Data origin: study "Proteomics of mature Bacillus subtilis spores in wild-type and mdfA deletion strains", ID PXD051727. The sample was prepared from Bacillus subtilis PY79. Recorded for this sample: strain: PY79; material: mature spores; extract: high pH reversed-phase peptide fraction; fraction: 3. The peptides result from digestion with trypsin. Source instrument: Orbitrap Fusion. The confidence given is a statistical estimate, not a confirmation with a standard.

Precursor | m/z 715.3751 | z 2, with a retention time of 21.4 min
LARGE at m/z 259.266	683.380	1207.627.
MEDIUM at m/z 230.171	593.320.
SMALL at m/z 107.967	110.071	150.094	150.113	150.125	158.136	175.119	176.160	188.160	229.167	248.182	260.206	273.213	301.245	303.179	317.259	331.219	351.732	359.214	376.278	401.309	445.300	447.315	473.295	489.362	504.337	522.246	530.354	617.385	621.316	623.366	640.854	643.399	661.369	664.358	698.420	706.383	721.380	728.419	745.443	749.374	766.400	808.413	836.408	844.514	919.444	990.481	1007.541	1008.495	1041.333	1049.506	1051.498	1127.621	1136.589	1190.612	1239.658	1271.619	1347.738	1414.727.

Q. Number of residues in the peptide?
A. Peptide length = 8 residues.

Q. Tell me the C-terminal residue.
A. Lysine [K].

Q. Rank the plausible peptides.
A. [+229.1629]-EM[+31.9898]VQSM[+15.9949]AK[+229.1629]
Assignment confidence: 0.90

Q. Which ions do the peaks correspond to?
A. y(1) at 376.278 | y(2) at 447.315 | b(1) at 359.214 | b(2) at 522.246 | b(3) at 621.316 | b(4) at 749.374 | b(5) at 836.408 | y(3)-CH4SO at 530.354 | y(4)-CH4SO at 617.385 | y(4)-NH3 at 664.358 | y(5)-CH4SO at 745.443 | y(6)-CH4SO at 844.514 | y(7)-CH4SO at 1007.541 | b(6)-CH4SO at 919.444 | b(7)-CH4SO at 990.481 | a(1) at 331.219 | a(3) at 593.320 | a(4) at 721.380 | a(5) at 808.413 | prec-CH4SO(2+) at 683.380 | cleaved tag at 230.171

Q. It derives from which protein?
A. Bifunctional malic/malolactic enzyme (ytsJ, O34962), residues 270 to 277.

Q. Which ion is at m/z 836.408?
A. m/z 836.408, ion b(5), the first 5 residues (EMVQS), charge 1+.

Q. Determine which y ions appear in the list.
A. y1 and y2.

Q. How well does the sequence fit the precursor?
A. The calculated value is m/z 715.3752, and the resulting error is -0.1 ppm.